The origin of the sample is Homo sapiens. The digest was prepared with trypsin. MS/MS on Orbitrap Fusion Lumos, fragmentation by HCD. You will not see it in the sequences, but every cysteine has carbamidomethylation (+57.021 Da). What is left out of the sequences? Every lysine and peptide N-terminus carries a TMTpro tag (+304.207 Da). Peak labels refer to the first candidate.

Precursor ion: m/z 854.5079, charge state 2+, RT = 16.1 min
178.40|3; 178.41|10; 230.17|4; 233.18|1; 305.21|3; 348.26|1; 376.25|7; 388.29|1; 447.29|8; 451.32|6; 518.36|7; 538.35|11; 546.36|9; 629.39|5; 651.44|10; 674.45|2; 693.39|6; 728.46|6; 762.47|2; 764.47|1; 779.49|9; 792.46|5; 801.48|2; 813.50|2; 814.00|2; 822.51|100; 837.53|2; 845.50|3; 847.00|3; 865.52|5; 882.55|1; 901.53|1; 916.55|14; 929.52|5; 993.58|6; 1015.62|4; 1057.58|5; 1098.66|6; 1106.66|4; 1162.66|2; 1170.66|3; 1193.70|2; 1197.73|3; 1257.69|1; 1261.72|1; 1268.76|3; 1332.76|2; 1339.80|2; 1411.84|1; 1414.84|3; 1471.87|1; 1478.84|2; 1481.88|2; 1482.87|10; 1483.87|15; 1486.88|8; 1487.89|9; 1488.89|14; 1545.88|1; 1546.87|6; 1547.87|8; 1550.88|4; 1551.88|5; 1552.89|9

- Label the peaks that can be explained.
  305.21: cleaved tag, 348.26: a_1, 376.25: b_1, 447.29: b_2, 451.32: y_1, 518.36: a_3, 538.35: y_2, 546.36: b_3, 629.39: b_4-CH4SO, 651.44: y_3, 693.39: b_4, 728.46: b_5-CH4SO, 762.47: y_4-NH3, 764.47: a_5, 779.49: y_4, 792.46: b_5, 822.51: p-CH4SO(2+), 845.50: p-H2O(2+), 865.52: b_6-CH4SO, 901.53: a_6, 916.55: y_5, 929.52: b_6, 993.58: b_7-CH4SO, 1015.62: y_6, 1057.58: b_7, 1098.66: y_7-CH4SO, 1106.66: b_8-CH4SO, 1162.66: y_7, 1170.66: b_8, 1193.70: b_9-CH4SO, 1197.73: y_8-CH4SO, 1257.69: b_9, 1261.72: y_8, 1268.76: y_9-CH4SO, 1332.76: y_9

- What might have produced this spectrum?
  AAVM[+15.9949]VHQLSK
ID confidence: confident, 99%

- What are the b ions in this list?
  b1, b2, b3, b4, b5, b6, b7, b8 and b9.

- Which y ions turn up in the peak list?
  y1, y2, y3, y4, y5, y6, y7, y8 and y9.